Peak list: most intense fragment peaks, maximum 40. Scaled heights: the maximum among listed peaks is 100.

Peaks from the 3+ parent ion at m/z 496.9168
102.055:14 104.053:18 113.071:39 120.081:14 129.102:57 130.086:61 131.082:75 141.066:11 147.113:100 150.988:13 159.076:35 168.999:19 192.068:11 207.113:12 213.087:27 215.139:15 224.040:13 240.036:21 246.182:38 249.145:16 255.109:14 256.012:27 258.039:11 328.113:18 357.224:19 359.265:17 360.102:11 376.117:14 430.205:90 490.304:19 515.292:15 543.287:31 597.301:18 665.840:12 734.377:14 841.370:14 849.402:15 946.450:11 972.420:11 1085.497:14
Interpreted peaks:
- y1, 147.113
- y2, 246.182
- y3, 359.265
- y4, 490.304
- y6, 734.377
- y7, 849.402
- y8, 946.450
- y11++, 665.840
- b2, 159.076
- b4, 430.205
- b5, 543.287
- y1-H2O, 129.102
- y1-NH3, 130.086
- b2-H2O, 141.066
- a2, 131.082
- a5, 515.292
- internal PD, 213.087
- internal PDD, 328.113
- internal DDE, 360.102
- internal DEM, 376.117
- E immonium, 102.055
- M immonium, 104.053
Best hit: GTDRIPDDEMLVK (prob. 0.99)
Elemental formula: C62H105N17O23S
Precursor error: -0.3 ppm
From protein: Flagellar motor switch phosphatase FliY (fliY, P24073)
Location: 178-190
Observed mass: 1487.729 Da
Stretches of unproven order: G1-T2, D3-R4, D8-E9

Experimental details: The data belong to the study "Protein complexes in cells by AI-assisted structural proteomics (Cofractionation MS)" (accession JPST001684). The material is from Bacillus subtilis subsp. subtilis str. 168. Experimental condition: strain: 168. The protease used was trypsin. Mass spectrometer used: Q Exactive.